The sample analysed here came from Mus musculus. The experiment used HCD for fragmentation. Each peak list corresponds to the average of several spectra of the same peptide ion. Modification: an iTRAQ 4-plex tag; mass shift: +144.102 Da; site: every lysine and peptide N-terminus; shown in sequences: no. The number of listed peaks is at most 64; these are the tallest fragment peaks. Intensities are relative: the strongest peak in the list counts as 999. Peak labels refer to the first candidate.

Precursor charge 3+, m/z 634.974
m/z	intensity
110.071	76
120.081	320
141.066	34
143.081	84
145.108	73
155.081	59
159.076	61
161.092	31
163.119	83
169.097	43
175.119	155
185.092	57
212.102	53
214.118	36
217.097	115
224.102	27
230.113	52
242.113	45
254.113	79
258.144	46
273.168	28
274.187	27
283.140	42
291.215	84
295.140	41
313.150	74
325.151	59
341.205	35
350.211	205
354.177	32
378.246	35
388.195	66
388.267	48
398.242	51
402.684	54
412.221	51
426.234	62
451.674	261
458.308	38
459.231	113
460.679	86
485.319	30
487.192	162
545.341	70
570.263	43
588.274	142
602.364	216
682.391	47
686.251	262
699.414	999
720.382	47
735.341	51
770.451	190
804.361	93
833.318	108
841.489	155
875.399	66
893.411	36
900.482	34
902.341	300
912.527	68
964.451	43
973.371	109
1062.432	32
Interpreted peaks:
mz,ion
175.119,y1
274.187,y2
458.308,y4
545.341,y5
602.364,y6
699.414,y7
350.211,y7^2
770.451,y8
841.489,y9
912.527,y10
686.251,b5
833.318,b6
1062.432,b9
682.391,y7-17
341.205,y7-18^2
388.195,b3-98
459.231,b4-98
588.274,b5-98
735.341,b6-98
902.341,b7-18
893.411,b8-98
973.371,b8-18
964.451,b9-98
141.066,int SA-18
143.081,int AA
155.081,int PG
159.076,int SA
169.097,int AP
212.102,int SAA-18
214.118,int AAA
224.102,int PGS-18
230.113,int SAA
242.113,int PGS
313.150,int APGS
426.234,int PGSAL
120.081,Imm-F
145.108,intact tag
Peptide: SSS[+79.9663]AEFSAAAAPGSALVR, 0.40; else SS[+79.9663]SAEFSAAAAPGSALVR, 0.40; else S[+79.9663]SSAEFSAAAAPGSALVR, 0.15
The site of the modification is ambiguous.
Taxon: Mus musculus